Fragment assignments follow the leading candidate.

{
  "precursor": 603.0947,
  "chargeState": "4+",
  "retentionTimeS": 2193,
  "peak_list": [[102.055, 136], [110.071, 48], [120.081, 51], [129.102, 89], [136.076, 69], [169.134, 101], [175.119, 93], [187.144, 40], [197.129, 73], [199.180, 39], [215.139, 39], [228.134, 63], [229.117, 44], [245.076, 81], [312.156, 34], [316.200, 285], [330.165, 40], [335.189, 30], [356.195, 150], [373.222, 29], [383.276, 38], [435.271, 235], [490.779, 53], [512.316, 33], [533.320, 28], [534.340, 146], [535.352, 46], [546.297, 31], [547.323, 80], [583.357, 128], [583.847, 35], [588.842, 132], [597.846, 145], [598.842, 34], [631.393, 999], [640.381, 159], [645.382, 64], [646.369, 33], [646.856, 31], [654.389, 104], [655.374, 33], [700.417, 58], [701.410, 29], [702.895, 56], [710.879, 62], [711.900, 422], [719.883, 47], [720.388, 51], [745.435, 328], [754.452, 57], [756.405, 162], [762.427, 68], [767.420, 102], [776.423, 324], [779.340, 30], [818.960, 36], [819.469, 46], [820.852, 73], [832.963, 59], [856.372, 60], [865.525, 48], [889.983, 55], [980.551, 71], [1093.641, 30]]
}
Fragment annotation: [(175.119, "y1"), (435.271, "y3"), (534.340, "y4"), (631.393, "y5"), (316.200, "y5++"), (745.435, "y6"), (373.222, "y6++"), (383.276, "b3"), (512.316, "b4"), (583.357, "b5"), (640.381, "b6"), (865.525, "b8"), (980.551, "b9"), (490.779, "b9++"), (1093.641, "b10"), (547.323, "b10++"), (597.846, "b11++"), (654.389, "b12++"), (711.900, "b13++"), (776.423, "b14++"), (832.963, "b15++"), (889.983, "b16++"), (588.842, "b11-H2O++"), (645.382, "b12-H2O++"), (702.895, "b13-H2O++"), (767.420, "b14-H2O++"), (199.180, "a2"), (598.842, "p-NH3++++"), (169.134, "int. PV-CO"), (187.144, "int. LT-CO"), (197.129, "int. PV"), (215.139, "int. LT"), (228.134, "int. LN"), (229.117, "int. DL"), (245.076, "int. DE"), (312.156, "int. DLT-H2O"), (330.165, "int. DLT"), (102.055, "Imm-E"), (120.081, "Imm-F")]
Call: LLREAGPKDLTLDELNPVFLR (0.99)
Modified residues: none; Molecular formula: C109H181N29O32; Monoisotopic mass: 2408.3427 Da; Mass error: +2.9 ppm; Intensity explained: 78%; Bond coverage: 16 of 20; Protein: ATP-dependent dethiobiotin synthetase BioD (bioD, B2UNC5); Residues: 49-69; Species: Akkermansia muciniphila; Observed mass: 2408.350 Da; Order not shown by the fragments: L1-R3, P7-K8, F19-L20

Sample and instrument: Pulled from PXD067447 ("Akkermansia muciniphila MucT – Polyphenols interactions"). Derived from Akkermansia muciniphila ATCC BAA-835. Conditions of this sample: strain: MucT (ATCC BAA-835); material: cells; medium: basal medium; treatment: vehicle control; time: 21 h. Digested with trypsin. Measured on Orbitrap Exploris 480 (HCD).